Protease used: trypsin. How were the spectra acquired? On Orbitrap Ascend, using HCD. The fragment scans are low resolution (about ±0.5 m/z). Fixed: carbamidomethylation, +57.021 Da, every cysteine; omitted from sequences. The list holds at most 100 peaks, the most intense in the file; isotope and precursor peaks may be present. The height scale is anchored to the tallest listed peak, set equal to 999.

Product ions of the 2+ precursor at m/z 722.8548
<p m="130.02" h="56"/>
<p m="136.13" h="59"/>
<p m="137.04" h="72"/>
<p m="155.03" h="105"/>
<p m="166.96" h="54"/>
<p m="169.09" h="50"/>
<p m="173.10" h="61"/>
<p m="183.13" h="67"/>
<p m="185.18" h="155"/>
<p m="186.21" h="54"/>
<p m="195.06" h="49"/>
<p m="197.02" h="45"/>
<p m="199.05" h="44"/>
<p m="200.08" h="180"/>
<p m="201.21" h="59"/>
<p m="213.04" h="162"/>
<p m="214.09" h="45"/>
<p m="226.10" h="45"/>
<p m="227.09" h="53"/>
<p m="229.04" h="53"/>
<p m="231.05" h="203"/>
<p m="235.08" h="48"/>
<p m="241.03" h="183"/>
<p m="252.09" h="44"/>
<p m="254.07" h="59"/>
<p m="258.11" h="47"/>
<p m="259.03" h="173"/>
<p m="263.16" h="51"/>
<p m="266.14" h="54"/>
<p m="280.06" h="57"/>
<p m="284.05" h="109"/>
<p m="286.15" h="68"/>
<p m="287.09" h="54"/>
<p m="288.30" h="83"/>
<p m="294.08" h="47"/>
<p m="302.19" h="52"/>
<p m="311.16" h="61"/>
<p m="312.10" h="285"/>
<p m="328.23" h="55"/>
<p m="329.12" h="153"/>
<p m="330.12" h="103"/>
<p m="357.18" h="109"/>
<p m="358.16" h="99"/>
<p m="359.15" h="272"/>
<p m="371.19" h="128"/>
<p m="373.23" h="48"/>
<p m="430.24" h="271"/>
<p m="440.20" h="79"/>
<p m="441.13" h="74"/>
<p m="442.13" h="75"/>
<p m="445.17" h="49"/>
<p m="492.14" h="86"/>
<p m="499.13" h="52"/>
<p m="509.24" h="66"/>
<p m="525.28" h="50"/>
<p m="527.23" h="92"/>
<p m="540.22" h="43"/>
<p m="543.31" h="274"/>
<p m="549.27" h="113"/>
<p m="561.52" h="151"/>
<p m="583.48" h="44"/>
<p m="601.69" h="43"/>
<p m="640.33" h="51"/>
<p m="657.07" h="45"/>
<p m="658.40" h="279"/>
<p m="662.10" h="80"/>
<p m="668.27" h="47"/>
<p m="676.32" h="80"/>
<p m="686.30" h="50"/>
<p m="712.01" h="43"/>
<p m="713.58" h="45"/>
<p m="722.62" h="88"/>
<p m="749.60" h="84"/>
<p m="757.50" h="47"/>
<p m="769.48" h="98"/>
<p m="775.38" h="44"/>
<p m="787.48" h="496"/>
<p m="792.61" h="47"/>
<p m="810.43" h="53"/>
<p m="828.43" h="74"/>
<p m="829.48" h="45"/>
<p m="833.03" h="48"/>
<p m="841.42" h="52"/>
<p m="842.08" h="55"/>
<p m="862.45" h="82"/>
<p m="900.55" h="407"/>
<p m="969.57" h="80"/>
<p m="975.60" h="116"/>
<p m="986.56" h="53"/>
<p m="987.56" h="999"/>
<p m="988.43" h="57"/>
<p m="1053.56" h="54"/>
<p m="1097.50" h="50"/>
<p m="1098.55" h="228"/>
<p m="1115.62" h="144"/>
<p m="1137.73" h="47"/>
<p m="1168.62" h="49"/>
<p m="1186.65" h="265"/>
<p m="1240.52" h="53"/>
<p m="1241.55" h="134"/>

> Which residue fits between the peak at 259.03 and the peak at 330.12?
The gap is 71.09, which matches alanine (A), residue mass 71.04.

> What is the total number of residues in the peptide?
The peptide is 13 residues long.

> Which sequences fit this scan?
EEAQSLEDLAGFK[Label:13C(6)15N(2)] (0.99)

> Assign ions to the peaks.
155.03 (y1); 359.15 (y3); 543.31 (y5); 787.48 (y7); 900.55 (y8); 987.56 (y9); 1115.62 (y10); 1186.65 (y11); 259.03 (b2); 330.12 (b3); 769.48 (y7-H2O); 969.57 (y9-H2O); 1098.55 (y10-NH3); 1168.62 (y11-H2O); 241.03 (b2-H2O); 312.10 (b3-H2O); 440.20 (b4-H2O); 527.23 (b5-H2O); 231.05 (a2); 430.24 (y4 or a4); 658.40 (y6 or b6); 988.43 (y9 iso1)

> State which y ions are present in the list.
y1, y3, y5, y7, y8, y9, y10 and y11.

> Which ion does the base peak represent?
The ion at m/z 987.56 is y9, corresponding to the last 9 residues (SLEDLAGFK), charge 1+.

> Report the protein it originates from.
Proliferation marker protein Ki-67 (MKI67, P46013), residues 1094 to 1106.